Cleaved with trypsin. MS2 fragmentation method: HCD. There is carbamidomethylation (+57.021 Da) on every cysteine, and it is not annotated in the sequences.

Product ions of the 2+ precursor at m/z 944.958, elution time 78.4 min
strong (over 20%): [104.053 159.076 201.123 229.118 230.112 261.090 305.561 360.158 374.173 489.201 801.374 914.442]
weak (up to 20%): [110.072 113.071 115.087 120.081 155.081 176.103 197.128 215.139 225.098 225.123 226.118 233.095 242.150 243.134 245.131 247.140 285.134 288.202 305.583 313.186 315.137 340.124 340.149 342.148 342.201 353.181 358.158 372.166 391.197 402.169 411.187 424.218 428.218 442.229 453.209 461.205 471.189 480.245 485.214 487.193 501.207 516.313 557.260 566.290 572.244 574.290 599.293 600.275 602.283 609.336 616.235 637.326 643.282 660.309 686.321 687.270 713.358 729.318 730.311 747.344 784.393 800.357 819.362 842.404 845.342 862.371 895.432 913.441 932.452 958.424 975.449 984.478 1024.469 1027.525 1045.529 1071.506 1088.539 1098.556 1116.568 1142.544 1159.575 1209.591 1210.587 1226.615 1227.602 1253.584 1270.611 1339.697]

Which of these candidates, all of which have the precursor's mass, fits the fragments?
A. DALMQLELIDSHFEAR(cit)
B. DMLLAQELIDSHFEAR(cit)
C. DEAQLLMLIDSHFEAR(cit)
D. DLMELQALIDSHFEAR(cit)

Select D (DLMELQALIDSHFEAR(cit)).

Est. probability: 90%
Ions assigned: 104.05: M immonium | 110.07: H immonium | 120.08: F immonium | 159.08: y1-NH3 | 176.10: y1 | 201.12: a2 | 215.14: int. EL-CO | 225.10: int. SH | 225.12: int. EL-H2O | 229.12: b2 | 230.11: y2-NH3 | 233.10: int. ME-CO | 242.15: int. LQ | 243.13: int. EL | 245.13: int. LM | 247.14: y2 | 261.09: int. ME | 285.13: int. HF | 313.19: int. LQA | 340.12: int. DSH | 342.15: b3-H2O | 342.20: int. LID | 360.16: b3 | 372.17: int. SHF | 374.17: int. LME | 442.23: int. ELQA | 453.21: int. IDSH | 461.21: a4 | 471.19: b4-H2O | 485.21: int. HFEA | 487.19: int. DSHF | 489.20: b4 | 501.21: int. SHFE | 574.29: a5 | 602.28: b5 | 643.28: y5-NH3 | 660.31: y5 | 730.31: y6-NH3 | 747.34: y6 | 801.37: b7 | 845.34: y7-NH3 | 862.37: y7 | 958.42: y8-NH3 | 975.45: y8 | 1071.51: y9-NH3 | 1088.54: y9 | 1142.54: y10-NH3 | 1159.58: y10 | 1270.61: y11-NH3